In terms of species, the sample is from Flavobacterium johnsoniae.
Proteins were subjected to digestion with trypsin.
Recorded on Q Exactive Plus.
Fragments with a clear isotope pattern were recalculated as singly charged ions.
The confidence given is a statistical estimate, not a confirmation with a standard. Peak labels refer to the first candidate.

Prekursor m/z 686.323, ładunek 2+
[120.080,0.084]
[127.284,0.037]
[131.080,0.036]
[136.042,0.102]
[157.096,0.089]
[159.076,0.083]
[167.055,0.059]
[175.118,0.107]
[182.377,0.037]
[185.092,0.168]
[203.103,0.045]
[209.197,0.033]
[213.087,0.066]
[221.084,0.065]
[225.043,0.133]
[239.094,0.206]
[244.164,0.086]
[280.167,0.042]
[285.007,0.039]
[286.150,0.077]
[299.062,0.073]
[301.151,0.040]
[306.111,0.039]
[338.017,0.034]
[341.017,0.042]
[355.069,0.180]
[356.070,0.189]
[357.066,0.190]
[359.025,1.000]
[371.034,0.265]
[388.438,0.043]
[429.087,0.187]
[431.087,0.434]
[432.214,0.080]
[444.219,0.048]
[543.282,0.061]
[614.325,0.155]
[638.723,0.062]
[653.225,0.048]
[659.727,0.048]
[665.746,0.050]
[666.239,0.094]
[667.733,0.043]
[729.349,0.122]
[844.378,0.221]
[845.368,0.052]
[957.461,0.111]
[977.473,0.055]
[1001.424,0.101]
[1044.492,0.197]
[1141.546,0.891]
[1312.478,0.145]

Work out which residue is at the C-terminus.
Residue: lysine (K).

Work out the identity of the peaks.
{"y2+ +PK": 244.164, "y5+ +GNQ": 543.282, "y6+ +A": 614.325, "y7+ +D": 729.349, "y8+ +D": 844.378, "y9+ +L": 957.461, "y10+ +S": 1044.492, "y11+ +P": 1141.546, "b2-H2O+": 213.087, "a2+": 203.103}

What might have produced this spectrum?
ETPSLDDAGNQPK
Probability: 99%
Competing matches: -

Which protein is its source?
TonB-dependent receptor (SAMN05444388_10613, A0A1M5PR17), residues 54 to 66 (not unique: other genes encoding it, 1).

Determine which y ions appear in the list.
y2, y5, y6, y7, y8, y9, y10 and y11.